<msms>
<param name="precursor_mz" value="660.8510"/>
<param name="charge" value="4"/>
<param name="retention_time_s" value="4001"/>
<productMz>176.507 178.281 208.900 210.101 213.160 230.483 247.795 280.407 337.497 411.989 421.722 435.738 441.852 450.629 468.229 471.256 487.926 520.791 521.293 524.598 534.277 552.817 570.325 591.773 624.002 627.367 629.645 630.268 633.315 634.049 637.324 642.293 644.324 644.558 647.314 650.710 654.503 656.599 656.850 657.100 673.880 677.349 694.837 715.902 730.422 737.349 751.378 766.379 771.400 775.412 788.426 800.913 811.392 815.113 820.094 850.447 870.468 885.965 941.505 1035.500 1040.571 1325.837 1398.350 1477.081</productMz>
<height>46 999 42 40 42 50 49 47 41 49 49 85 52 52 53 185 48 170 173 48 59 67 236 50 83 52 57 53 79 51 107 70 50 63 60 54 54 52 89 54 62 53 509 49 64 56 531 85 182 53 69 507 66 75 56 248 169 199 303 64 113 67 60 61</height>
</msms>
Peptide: AIDRSEVVAVVLDGEEGIIEQDKR (confidence 90%)
Molecular formula: C112H190N32O41; Monoisotopic mass: 2639.3766 Da; Bonds covered: 8 of 23; From protein: GTPase Der (der, P50743); Taxon: Bacillus subtilis; Measured neutral mass: 2639.375 Da; Order not shown by the fragments: A1-V7, G14-I18, I19-R24
Fragment annotation: 788.426 is y6, 637.324 is y11(2+), 694.837 is y12(2+), 751.378 is y13(2+), 800.913 is y14(2+), 534.277 is y14(3+), 850.447 is y15(2+), 885.965 is y16(2+), 624.002 is y17(3+), 771.400 is b7, 870.468 is b8, 435.738 is b8(2+), 941.505 is b9, 471.256 is b9(2+), 1040.571 is b10, 520.791 is b10(2+), 570.325 is b11(2+), 656.599 is parent-NH3(4+), 213.160 is VL internal, 521.293 is b10(2+) 13C, 656.850 is parent-NH3(4+) 13C, 657.100 is parent-NH3(4+) 13C2

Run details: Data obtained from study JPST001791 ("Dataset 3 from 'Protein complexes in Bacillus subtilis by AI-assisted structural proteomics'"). The sample material stems from Bacillus subtilis subsp. subtilis str. 168. Conditions of this sample: strain: 168; material: cells, soluble proteome; treatment: in-cell crosslinking with DSSO; extract: crosslinked peptides enriched by cation exchange and size exclusion chromatography. Peptides were generated by digestion with trypsin. The experiment used Orbitrap Fusion Lumos as its mass spectrometer.